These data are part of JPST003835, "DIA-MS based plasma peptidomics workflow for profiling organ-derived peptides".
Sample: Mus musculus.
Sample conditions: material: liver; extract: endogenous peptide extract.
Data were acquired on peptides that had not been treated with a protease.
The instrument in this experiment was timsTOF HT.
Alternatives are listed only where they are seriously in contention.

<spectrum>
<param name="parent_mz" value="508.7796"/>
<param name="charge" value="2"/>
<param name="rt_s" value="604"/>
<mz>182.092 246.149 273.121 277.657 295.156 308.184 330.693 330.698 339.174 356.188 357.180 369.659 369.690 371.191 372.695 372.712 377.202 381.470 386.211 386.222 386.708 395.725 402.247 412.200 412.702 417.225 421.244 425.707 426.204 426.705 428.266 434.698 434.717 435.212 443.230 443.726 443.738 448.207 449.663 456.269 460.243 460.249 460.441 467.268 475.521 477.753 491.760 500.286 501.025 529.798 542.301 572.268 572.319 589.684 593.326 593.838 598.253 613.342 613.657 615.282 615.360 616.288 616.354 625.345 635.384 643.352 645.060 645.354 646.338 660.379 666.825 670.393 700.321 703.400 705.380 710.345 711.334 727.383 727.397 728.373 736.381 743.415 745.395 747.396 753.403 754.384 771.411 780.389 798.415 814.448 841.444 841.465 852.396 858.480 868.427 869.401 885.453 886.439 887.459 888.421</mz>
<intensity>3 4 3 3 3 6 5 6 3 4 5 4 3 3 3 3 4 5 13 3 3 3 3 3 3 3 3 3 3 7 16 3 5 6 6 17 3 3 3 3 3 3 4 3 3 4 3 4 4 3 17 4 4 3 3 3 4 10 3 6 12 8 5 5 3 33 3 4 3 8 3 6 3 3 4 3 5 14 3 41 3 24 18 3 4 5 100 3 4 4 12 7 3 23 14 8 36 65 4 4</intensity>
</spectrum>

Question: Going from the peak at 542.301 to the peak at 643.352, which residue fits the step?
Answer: It works out to 101.051, which fits threonine (T) (residue mass 101.048).

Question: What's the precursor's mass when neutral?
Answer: 1015.545 Da, the result of (m/z minus 1.00728) times 2.

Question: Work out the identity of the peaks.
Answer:
745.395 → y6
858.480 → y7
428.266 → b4
542.301 → b5
643.352 → b6
771.411 → b7
386.211 → b7++
885.453 → b8
443.230 → b8++
357.180 → y3-NH3
572.268 → y5-NH3
727.383 → y6-H2O
728.373 → y6-NH3
625.345 → b6-H2O
753.403 → b7-H2O
754.384 → b7-NH3
377.202 → b7-H2O++
868.427 → b8-NH3
434.717 → b8-NH3++
615.360 → a6
743.415 → a7

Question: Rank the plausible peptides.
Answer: SAIRNTQNL, very strong, 99%

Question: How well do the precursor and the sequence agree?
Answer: The expected m/z is 508.7778, making the error +3.5 ppm.

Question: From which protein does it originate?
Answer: Murinoglobulin-1 (Mug1, P28665), residues 959 to 967.

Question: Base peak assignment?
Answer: The peak at m/z 771.411 belongs to b7, i.e. the first 7 residues (SAIRNTQ), charge 1+.

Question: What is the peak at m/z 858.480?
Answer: m/z 858.480 is assigned as y7, that is, the last 7 residues (IRNTQNL), charge 1+.